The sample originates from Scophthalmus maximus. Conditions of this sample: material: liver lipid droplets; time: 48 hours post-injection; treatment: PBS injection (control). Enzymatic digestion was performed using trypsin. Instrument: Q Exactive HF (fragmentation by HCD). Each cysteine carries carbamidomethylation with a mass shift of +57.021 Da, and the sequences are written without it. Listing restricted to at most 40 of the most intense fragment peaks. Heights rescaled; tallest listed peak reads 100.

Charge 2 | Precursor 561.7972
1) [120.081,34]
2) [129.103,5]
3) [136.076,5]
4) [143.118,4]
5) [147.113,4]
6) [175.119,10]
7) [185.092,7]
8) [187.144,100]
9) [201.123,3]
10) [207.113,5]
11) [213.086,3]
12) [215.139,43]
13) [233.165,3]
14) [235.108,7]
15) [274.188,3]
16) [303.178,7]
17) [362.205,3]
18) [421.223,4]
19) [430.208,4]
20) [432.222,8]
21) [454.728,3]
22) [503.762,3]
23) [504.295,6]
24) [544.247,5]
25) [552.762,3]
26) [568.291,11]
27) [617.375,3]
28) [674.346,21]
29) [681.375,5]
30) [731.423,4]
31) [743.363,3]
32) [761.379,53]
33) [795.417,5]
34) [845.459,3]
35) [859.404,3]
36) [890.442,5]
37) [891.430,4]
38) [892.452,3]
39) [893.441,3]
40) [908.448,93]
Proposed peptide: TLFSLEEQR
Confidence: highly likely, 90%
Next best: none
Modified residues: none; Monoisotopic mass: 1121.5717 Da; Explained intensity: 80%; Bonds covered: 6 of 8; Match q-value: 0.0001
Peak labels:
175.119  y(1)
303.178  y(2)
432.222  y(3)
674.346  y(5)
761.379  y(6)
908.448  y(7)
454.728  y(7)^2+
215.139  b(2)
362.205  b(3)
743.363  y(6)-18
890.442  y(7)-18
187.144  a(2)
201.123  internal-SL
207.113  internal-FS-28
235.108  internal-FS
120.081  immonium F
Another precursor seems to contribute: DPNNLFM[+15.9949]VR, 2+, precursor 561.27. Ions: b(2) 213.086, y(2) 274.188, y(3) 421.223, y(4) 568.291, y(5) 681.375, y(6) 795.417